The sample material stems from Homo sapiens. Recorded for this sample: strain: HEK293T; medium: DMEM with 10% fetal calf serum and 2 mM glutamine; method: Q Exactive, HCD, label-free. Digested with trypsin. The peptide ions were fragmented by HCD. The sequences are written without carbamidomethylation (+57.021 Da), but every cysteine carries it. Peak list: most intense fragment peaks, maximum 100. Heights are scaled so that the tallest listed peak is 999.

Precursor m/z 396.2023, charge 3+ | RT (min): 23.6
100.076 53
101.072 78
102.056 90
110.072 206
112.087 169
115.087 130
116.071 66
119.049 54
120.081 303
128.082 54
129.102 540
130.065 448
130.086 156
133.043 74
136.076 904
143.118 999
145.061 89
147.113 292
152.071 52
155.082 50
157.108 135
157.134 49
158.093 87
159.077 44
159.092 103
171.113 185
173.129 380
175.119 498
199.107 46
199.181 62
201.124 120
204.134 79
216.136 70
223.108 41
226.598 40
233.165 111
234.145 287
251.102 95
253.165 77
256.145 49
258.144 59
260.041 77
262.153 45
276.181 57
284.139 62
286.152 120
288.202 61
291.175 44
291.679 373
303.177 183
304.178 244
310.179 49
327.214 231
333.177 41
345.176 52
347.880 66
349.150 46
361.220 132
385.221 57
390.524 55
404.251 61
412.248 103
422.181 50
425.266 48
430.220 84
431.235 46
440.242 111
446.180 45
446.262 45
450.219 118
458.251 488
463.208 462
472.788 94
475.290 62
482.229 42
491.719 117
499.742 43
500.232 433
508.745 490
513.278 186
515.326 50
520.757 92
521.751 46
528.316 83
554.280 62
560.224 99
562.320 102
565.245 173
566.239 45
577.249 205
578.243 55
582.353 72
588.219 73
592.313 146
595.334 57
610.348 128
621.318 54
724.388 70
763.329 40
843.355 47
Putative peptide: GIRPWNCQR (near certain, 99%)
Mods: only the fixed ones; Calculated mass: 1185.5825 Da; Share of listed intensity explained: 37%; Bonds covered: 7 of 8; Source protein: Signal-induced proliferation-associated 1-like protein 2 (SIPA1L2, Q9P2F8); Species: Homo sapiens; Precursor neutral mass: 1185.585 Da
What each peak is:
* 101.072 = Imm-Q
* 112.087 = Imm-R-NH3
* 133.043 = Imm-C(cam)
* 143.118 = a2
* 157.108 = y1-H2O
* 158.093 = y1-NH3
* 159.092 = Imm-W
* 171.113 = b2
* 175.119 = y1
* 286.152 = y2-NH3
* 303.177 = y2
* 327.214 = b3
* 390.524 = parent-NH3^3
* 422.181 = y6-NH3^2
* 440.242 = internal RPW
* 446.180 = y3-NH3
* 463.208 = y3
* 500.232 = y7-NH3^2
* 508.745 = y7^2
* 554.280 = internal RPWN
* 560.224 = y4-NH3
* 577.249 = y4
* 582.353 = a5
* 610.348 = b5
* 724.388 = b6
* 763.329 = y5
* 843.355 = y6-NH3